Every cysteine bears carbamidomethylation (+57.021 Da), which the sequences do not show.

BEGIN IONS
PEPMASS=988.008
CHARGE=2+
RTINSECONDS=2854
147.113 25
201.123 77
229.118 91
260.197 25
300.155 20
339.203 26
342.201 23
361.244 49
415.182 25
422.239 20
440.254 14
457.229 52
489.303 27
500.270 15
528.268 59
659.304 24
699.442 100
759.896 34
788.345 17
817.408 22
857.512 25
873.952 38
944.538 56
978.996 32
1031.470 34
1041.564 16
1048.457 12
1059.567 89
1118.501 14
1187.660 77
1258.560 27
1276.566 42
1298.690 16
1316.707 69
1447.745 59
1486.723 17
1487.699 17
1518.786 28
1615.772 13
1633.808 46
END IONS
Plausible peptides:
  DILDAMEKDSGTPLQTLK (high)
Calculated mass: 1973.9980 Da
Matched intensity: 93%
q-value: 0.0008
From protein: Glycerol kinase (glpK, E6MJW5)
Location: 388-405
Protein's organism: Pseudoramibacter alactolyticus
Fragment annotation: {"147.113": "y1", "201.123": "a2", "229.118": "b2", "260.197": "y2", "300.155": "int(LDA)", "339.203": "int(PLQ)", "342.201": "b3", "361.244": "y3", "457.229": "b4", "489.303": "y4", "500.270": "a5", "528.268": "b5", "659.304": "b6", "699.442": "y6", "759.896": "y14(2+)", "788.345": "b7", "817.408": "y15(2+)", "857.512": "y8", "873.952": "y16(2+)", "944.538": "y9", "978.996": "p-18(2+)", "1031.470": "b9", "1041.564": "y10-18", "1059.567": "y10", "1118.501": "b10", "1187.660": "y11", "1258.560": "b12-18", "1276.566": "b12", "1298.690": "y12-18", "1316.707": "y12", "1447.745": "y13", "1486.723": "b14", "1518.786": "y14", "1633.808": "y15"}

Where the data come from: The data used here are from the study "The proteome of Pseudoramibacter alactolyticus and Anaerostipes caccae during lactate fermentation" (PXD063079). The study covers Anaerostipes caccae and Pseudoramibacter alactolyticus. Recorded for this sample: material: cells; time: mid-exponential phase. Digestion of the proteins employed trypsin. Precursors were fragmented using HCD; instrument: Q Exactive.